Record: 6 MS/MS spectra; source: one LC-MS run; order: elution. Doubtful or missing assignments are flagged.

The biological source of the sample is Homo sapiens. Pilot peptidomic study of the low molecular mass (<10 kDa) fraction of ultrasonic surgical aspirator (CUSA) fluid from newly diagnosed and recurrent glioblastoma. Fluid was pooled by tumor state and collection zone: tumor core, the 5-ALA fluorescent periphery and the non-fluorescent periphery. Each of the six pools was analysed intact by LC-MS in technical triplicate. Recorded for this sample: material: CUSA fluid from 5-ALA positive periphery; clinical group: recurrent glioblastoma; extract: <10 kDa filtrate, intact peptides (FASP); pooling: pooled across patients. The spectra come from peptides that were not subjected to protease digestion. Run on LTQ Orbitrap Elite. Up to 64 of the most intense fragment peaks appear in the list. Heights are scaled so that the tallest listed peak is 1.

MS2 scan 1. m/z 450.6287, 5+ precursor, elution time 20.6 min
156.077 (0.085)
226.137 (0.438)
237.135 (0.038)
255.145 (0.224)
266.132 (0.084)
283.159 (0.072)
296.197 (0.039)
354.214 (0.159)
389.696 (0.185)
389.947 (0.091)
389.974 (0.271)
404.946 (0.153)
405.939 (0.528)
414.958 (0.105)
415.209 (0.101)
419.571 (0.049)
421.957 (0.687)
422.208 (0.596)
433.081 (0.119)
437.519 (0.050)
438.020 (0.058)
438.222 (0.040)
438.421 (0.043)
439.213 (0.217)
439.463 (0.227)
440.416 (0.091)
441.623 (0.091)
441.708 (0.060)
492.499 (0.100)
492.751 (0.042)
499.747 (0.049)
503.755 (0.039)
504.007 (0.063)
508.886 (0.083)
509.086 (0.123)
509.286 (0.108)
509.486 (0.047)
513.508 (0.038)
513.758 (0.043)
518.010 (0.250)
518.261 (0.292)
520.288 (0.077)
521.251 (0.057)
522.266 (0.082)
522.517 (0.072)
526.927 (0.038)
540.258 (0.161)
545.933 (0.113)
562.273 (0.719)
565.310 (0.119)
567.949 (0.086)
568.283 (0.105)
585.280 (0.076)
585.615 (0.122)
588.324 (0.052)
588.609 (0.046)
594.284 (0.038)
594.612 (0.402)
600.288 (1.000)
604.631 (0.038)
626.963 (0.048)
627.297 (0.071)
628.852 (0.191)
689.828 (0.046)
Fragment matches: 156.08 [y(1)], 226.14 [y(4)²⁺], 237.14 [y(2)-H2O], 255.15 [y(2)], 283.16 [y(5)²⁺], 296.20 [internal PVV], 354.21 [y(3)], 438.22 [internal SHGR], 518.26 [b(5)], 562.27 [b(15)³⁺], 565.31 [y(5)], 600.29 [b(16)³⁺]
Top hit: YGSLPQKSHGRTQDENPVVH [fairly high]
Modifications: none
Intensity explained: 32%
Protein's organism: Homo sapiens

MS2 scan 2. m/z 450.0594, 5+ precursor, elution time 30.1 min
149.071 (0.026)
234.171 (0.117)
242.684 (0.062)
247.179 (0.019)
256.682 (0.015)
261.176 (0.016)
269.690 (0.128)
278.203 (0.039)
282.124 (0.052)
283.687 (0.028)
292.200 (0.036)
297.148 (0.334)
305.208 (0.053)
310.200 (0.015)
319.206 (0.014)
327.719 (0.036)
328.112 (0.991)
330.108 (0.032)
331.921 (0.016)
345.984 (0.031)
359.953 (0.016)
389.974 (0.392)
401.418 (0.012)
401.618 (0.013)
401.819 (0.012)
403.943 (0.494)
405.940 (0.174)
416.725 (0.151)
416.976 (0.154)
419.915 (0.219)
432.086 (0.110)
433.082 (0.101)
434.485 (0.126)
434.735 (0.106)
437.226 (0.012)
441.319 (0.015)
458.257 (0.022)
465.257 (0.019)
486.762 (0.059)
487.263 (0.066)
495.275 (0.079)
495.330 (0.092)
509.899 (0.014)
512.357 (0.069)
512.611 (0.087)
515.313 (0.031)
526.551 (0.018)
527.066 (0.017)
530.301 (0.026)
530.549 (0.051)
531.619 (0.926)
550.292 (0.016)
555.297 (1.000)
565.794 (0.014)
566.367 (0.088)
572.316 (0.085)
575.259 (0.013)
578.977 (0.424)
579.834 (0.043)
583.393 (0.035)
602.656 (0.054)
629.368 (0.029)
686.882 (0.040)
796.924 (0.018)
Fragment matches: 256.68 [b(5)²⁺], 283.69 [b(6)-NH3²⁺], 292.20 [b(6)²⁺], 319.21 [b(7)-NH3²⁺], 327.72 [b(7)²⁺], 419.92 [y(11)³⁺], 441.32 [b(4)], 458.26 [y(12)³⁺], 486.76 [b(10)-NH3²⁺], 487.26 [b(10)-NH3²⁺ isotope], 495.28 [b(10)²⁺], 495.33 [b(5)-NH3], 512.36 [b(5)], 512.61 [y(13)³⁺], 515.31 [y(9)²⁺], 531.62 [y(14)³⁺], 555.30 [y(15)³⁺], 566.37 [b(6)-NH3], 578.98 [y(16)³⁺], 579.83 [y(10)²⁺], 583.39 [b(6)], 602.66 [y(17)³⁺], 629.37 [y(11)²⁺], 686.88 [y(12)²⁺], 796.92 [y(14)²⁺]
Top hit: KKALAAAGYDVEKNNSRIKLG [high]
Modifications: none
Intensity explained: 46%

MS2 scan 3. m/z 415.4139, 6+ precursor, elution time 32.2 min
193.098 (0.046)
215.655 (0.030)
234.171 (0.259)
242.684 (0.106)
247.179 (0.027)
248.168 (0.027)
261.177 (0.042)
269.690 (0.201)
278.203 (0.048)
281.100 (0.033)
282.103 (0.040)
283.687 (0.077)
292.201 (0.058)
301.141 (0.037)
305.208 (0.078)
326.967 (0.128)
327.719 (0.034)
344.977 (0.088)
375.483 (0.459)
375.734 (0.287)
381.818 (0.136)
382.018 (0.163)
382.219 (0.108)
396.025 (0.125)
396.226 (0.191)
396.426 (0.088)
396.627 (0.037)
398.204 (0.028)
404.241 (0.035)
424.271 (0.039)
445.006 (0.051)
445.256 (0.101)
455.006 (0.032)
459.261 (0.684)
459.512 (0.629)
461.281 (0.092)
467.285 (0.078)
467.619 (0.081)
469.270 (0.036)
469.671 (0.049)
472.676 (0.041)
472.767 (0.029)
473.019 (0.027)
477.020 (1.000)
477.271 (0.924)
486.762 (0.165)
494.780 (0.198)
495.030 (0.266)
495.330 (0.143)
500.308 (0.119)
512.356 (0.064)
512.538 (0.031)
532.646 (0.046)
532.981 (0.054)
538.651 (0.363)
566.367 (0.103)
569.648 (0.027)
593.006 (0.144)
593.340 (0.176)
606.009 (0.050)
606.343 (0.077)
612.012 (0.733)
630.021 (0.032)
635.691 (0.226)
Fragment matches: 215.66 [y(4)²⁺], 248.17 [b(5)-NH3²⁺], 283.69 [b(6)-NH3²⁺], 292.20 [b(6)²⁺], 327.72 [b(7)²⁺], 424.27 [y(11)³⁺], 467.29 [y(12)³⁺], 467.62 [y(12)³⁺ isotope], 486.76 [b(10)-NH3²⁺], 495.33 [b(5)-NH3], 500.31 [y(13)³⁺], 512.36 [b(5)], 538.65 [y(14)³⁺], 566.37 [b(6)-NH3], 593.01 [y(15)³⁺], 593.34 [y(15)³⁺ isotope], 612.01 [y(16)³⁺], 635.69 [y(17)³⁺]
Top hit: KKALAAAGYDVEKNNSRIKLGLK [low]; or KKALAAAGYDVEKNNSRIKLGIK [low]

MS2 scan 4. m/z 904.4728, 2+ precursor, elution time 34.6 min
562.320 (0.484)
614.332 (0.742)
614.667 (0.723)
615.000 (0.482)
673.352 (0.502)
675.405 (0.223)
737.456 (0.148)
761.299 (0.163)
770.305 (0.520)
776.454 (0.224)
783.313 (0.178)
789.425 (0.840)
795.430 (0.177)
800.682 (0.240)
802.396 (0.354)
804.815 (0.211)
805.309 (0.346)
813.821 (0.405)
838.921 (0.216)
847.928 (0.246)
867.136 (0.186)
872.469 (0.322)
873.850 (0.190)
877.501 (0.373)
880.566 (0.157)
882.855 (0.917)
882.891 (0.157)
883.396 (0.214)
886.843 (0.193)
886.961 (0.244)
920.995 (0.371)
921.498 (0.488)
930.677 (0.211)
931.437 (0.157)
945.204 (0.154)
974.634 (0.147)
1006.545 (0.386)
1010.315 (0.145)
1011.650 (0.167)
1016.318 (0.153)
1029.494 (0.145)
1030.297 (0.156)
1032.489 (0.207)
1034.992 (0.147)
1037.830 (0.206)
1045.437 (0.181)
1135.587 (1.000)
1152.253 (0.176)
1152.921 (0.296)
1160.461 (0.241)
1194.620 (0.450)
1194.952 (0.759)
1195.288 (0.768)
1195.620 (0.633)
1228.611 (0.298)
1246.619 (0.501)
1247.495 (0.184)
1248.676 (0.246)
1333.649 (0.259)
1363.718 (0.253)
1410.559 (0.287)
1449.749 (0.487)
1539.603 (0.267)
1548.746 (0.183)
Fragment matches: 562.32 [y(5)], 673.35 [b(6)], 675.41 [y(6)], 776.45 [y(7)], 789.43 [y(14)²⁺], 802.40 [b(7)], 838.92 [b(15)²⁺], 877.50 [y(8)], 931.44 [b(8)], 1006.55 [y(9)], 1032.49 [b(9)], 1135.59 [y(10)], 1228.61 [b(11)-H2O], 1246.62 [b(11)], 1248.68 [y(11)], 1333.65 [b(12)], 1449.75 [y(13)], 1548.75 [b(14)]
Top hit: TEKSNIEETTISSQKI [high]
Modifications: none
Intensity explained: 33%
Protein's organism: Homo sapiens

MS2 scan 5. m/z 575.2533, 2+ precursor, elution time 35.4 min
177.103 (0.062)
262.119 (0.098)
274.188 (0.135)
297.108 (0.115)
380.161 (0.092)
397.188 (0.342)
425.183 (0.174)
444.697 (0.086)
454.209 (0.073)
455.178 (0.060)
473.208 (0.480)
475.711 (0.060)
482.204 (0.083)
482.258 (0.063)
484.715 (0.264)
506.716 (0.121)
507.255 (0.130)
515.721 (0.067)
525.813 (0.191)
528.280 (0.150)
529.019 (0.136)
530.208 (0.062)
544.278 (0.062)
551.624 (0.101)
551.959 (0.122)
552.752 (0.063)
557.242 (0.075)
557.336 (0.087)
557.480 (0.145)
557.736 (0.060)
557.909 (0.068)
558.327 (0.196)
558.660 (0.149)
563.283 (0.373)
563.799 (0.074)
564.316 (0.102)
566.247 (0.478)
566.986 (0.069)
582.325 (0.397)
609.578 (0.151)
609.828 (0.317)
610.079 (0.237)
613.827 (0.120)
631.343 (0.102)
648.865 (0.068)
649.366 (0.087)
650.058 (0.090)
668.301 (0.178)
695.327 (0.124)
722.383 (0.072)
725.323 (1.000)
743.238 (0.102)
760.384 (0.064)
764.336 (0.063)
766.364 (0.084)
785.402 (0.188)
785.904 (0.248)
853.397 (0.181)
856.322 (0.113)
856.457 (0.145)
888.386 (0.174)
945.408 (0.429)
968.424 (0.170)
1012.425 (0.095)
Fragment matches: 177.10 [a(2)], 262.12 [b(3)], 297.11 [y(2)], 397.19 [a(4)], 425.18 [b(4)], 444.70 [y(8)²⁺], 454.21 [a(5)], 455.18 [y(4)], 473.21 [y(9)²⁺], 475.71 [b(10)-H2O²⁺], 482.20 [b(5)], 484.72 [b(10)²⁺], 566.25 [prec-H2O²⁺], 668.30 [y(6)], 695.33 [b(7)], 725.32 [y(7)], 766.36 [b(8)], 853.40 [b(9)], 888.39 [y(8)], 945.41 [y(9)], 968.42 [b(10)]
Top hit: GFGYGGRASDY [high]
Modifications: none
Intensity explained: 46%
Protein's organism: Homo sapiens

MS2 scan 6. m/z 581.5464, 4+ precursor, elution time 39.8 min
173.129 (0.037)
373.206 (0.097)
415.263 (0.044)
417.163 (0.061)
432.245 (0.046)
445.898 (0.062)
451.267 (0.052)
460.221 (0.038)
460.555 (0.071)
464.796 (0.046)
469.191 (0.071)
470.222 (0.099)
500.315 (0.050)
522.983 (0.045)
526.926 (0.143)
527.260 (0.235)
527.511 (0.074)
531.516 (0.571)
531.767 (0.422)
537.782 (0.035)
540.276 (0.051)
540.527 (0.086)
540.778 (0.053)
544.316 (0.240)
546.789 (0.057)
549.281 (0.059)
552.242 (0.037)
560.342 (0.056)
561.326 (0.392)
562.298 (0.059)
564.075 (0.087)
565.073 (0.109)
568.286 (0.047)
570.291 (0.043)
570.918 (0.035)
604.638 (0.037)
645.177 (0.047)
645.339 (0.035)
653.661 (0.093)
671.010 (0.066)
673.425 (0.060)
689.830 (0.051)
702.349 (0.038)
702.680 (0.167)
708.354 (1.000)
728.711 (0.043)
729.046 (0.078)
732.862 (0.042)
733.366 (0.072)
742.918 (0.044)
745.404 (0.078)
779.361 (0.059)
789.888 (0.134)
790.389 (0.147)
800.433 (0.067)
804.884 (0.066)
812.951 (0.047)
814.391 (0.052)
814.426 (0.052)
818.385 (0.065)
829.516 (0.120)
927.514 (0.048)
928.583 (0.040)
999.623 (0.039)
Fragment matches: no assignments
Top hit: unassigned